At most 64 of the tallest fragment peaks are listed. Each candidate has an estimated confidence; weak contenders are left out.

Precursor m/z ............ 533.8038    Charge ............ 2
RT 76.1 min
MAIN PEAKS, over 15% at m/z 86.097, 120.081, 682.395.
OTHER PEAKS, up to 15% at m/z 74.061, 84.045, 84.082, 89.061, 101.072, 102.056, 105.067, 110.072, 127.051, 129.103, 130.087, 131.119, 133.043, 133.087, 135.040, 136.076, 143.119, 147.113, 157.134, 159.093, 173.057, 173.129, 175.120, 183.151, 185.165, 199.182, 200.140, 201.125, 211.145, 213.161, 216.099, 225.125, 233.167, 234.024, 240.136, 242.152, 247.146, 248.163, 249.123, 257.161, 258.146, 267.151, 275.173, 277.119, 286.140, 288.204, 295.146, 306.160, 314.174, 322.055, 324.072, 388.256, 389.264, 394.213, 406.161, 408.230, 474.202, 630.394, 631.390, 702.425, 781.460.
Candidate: GDIVFFLQK (almost certain)
Modified residues: none | Molecular formula: C52H79N11O13 | Intensity explained: 69% | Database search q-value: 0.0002 | Observed mass: 1065.593 Da
Assigned peaks: imm Q-17 = 84.045, imm K-17 = 84.082, imm L/I = 86.097, imm Q = 101.072, imm F = 120.081, y1-18 = 129.103, y1-17 = 130.087, y1 = 147.113, b2 = 173.057, internal-IV-28 = 185.165, internal-IV = 213.161, internal-LQ = 242.152, internal-VF = 247.146, y2-18 = 257.161, a3 = 258.146, internal-FF-28 = 267.151, y2 = 275.173, b3 = 286.140, internal-FF = 295.146, y3 = 388.256, internal-VFF = 394.213, internal-FFL = 408.230, y5 = 682.395, y6 = 781.460

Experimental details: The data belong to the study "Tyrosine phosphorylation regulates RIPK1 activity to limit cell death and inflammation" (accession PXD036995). The sample analysed here came from Homo sapiens. Anti-Flag immunoprecipitation of overexpressed Flag-RIPK1 from HEK293T cells, SDS-PAGE, gel band excision, reduction/alkylation, in-gel trypsin digestion; nanoLC (EASY-nLC 1000, C18, 60 min) on Orbitrap Fusion, data-dependent acquisition. Proteins were digested with trypsin. Fragmentation was carried out by HCD, with Orbitrap Fusion as the instrument.